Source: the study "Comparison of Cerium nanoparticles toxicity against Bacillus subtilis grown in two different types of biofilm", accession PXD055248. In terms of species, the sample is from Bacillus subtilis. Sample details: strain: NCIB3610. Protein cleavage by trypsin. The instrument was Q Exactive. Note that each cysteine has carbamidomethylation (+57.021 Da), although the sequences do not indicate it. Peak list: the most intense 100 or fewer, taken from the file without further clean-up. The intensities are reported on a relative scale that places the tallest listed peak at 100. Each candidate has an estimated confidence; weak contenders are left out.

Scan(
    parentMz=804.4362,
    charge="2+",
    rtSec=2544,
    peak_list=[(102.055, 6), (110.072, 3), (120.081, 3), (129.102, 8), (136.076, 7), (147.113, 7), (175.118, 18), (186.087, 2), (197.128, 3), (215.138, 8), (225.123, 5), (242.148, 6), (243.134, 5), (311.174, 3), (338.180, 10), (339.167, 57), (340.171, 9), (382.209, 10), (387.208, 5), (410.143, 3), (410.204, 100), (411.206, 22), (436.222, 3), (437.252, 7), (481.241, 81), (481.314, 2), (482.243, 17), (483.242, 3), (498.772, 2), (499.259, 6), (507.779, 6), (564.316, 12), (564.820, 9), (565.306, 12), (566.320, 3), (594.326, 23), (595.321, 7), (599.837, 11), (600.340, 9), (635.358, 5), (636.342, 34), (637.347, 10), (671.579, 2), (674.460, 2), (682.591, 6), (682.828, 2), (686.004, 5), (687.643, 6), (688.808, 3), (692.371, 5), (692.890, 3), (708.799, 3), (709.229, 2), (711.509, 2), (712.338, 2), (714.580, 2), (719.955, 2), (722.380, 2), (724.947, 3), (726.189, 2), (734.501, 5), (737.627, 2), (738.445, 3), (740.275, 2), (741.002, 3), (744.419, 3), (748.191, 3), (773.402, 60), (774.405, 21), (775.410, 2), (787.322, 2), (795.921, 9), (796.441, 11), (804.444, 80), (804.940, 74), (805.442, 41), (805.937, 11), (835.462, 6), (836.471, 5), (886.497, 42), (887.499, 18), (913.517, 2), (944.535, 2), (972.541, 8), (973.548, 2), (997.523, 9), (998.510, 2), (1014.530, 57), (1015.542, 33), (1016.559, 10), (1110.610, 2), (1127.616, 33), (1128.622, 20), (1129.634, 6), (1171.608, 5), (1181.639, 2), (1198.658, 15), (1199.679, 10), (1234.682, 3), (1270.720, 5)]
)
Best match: (pyro)-QLNAAIQLHAQVYR
Confidence in the match: confident
PTMs: cyclisation to pyroglutamate on the N-terminus | Elemental formula: C72H114N22O20 | Theoretical neutral mass: 1606.8580 Da | Precursor error: -0.1 ppm | Protein match: Spore coat protein F (cotF, P23261) | Location: 116-129 | Taxon: Bacillus subtilis | Order taken from the database: Q1-L2
Annotation: 410.204: b4 | 481.241: b5 | 773.402: y6 | 339.167: b3 | 1014.530: y8 | 886.497: y7 | 636.342: y5 | 1127.616: y9 | 1015.542: y8 iso1 | 594.326: b6 | 411.206: b4 iso1 | 774.405: y6 iso1 | 1128.622: y9 iso1 | 887.499: y7 iso1 | 175.118: y1 | 482.243: b5 iso1 | 1198.658: y10 | 565.306: y4 | 564.316: y9^2+ | 599.837: y10^2+ | 338.180: y2 | 382.209: a4 | 637.347: y5 iso1 | 340.171: b3 iso1 | 795.921: precursor-17^2+ | 564.820: y9^2+ iso1 | 600.340: y10^2+ iso1 | 997.523: y8-17 | 972.541: b9 | 437.252: y3 | 136.076: imm. Y | 242.148: int(IQ) | 499.259: y8-17^2+ | 507.779: y8^2+ | 1129.634: y9 iso2 | 835.462: b8 | 692.371: y12^2+ | 635.358: y11^2+ | 1171.608: b11 | 225.123: b2 | 836.471: b8 iso1 | 110.072: imm. H | 483.242: b5 iso2 | 197.128: a2 | 311.174: a3 | 722.380: b7 | 1110.610: y9-17 | 1181.639: y10-17 | 775.410: y6 iso2 | 186.087: int(NA) | 973.548: b9 iso1